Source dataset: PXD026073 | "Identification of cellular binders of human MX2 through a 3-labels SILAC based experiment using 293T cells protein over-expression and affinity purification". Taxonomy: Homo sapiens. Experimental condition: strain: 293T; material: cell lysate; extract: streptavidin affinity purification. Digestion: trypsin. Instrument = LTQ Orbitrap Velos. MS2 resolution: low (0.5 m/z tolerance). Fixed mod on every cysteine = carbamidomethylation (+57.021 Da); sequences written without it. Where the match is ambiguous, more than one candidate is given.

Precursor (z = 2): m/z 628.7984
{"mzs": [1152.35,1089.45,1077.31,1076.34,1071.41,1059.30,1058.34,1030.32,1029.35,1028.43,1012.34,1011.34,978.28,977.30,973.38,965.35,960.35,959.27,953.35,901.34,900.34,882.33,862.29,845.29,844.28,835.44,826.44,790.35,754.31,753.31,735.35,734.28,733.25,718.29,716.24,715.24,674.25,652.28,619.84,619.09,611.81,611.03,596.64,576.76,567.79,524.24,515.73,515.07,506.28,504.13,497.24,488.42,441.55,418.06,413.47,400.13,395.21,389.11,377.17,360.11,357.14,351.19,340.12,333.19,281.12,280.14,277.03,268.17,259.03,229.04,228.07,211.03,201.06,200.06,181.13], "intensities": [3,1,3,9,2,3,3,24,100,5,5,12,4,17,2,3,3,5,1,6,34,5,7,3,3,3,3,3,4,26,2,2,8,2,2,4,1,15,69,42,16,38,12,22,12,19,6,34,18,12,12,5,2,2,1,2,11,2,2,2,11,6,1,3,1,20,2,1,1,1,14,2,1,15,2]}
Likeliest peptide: NIEM(+15.99)TQEDVR(+6.02) (confidence 99%)
Formula: C43[13C]6H83N15O21S
Theoretical neutral mass: 1255.5810 Da
Bonds covered: 8 of 9
Source protein: U5 small nuclear ribonucleoprotein 200 kDa helicase (SNRNP200, O75643)
Protein's organism: Homo sapiens
Measured neutral mass: 1255.582 Da
Order not fixed by the main ion series: N1-I2
Peak labels:
- 181.13: y1
- 200.06: a2
- 211.03: b2-NH3
- 228.07: b2
- 280.14: y2
- 340.12: b3-NH3
- 357.14: b3
- 395.21: y3
- 504.13: b4
- 506.28: y4-H2O or y8-H2O++
- 515.07: y8++
- 524.24: y4
- 619.84: precursor-H2O++
- 652.28: y5
- 715.24: b6-H2O
- 733.25: b6
- 734.28: b6 13C
- 735.35: y6-H2O
- 753.31: y6
- 754.31: y6 13C
- 844.28: b7-H2O
- 845.29: b7-NH3
- 862.29: b7
- 882.33: y7-H2O
- 900.34: y7
- 901.34: y7 13C
- 959.27: b8-H2O
- 977.30: b8
- 978.28: b8 13C
- 1011.34: y8-H2O
- 1029.35: y8
- 1030.32: y8 13C
- 1058.34: b9-H2O
- 1059.30: b9-NH3
- 1076.34: b9
- 1077.31: b9 13C